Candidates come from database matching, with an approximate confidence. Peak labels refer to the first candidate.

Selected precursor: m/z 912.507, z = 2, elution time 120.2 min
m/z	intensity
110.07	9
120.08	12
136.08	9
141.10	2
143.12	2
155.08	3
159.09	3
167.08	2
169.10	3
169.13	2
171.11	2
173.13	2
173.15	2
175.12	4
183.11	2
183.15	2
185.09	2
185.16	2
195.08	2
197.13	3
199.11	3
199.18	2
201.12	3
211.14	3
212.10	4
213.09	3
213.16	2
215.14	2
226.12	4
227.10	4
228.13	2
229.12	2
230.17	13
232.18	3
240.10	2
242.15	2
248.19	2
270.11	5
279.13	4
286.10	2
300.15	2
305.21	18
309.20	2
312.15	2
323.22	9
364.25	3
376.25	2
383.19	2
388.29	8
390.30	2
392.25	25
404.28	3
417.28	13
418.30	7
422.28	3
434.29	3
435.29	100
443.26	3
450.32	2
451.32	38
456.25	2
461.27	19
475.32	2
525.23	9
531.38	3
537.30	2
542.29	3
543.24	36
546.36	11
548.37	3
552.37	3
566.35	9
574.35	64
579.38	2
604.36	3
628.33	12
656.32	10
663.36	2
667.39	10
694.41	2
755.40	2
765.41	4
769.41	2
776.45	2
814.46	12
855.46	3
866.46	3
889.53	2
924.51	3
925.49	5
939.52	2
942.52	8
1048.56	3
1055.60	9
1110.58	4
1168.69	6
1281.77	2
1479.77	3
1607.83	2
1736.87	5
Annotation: immonium F at 120.08; cleaved tag at 305.21; a_1 at 364.25; b_1 at 392.25; y_1 at 451.32; b_2-H2O at 525.23; b_2 at 543.24; y_2 at 566.35; a_3 at 628.33; b_3 at 656.32; y_3 at 667.39; b_4 at 769.41; y_4 at 814.46; y_5-H2O at 924.51; y_5-NH3 at 925.49; y_5 at 942.52; y_6 at 1055.60; y_7 at 1168.69; y_8 at 1281.77
Best candidate: (+304.21)-SC(+47.98)LLLQFTDK(+304.21)
Confidence: 90%
PTMs: a TMTpro tag on the N-terminus, trioxidation on C2 and a TMTpro tag on K10; Formula: C68[13C]14H136N14[15N]4O25S; Calculated mass: 1822.9996 Da; Matched intensity: 34%; Bond coverage: 9 of 9

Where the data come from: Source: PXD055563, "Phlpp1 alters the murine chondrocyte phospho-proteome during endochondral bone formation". The sample comes from Mus musculus. Recorded for this sample: material: chondrocytes; extract: total protein (unenriched); fraction: 01. Cleavage enzyme: trypsin. The spectra were recorded on Orbitrap Fusion Lumos.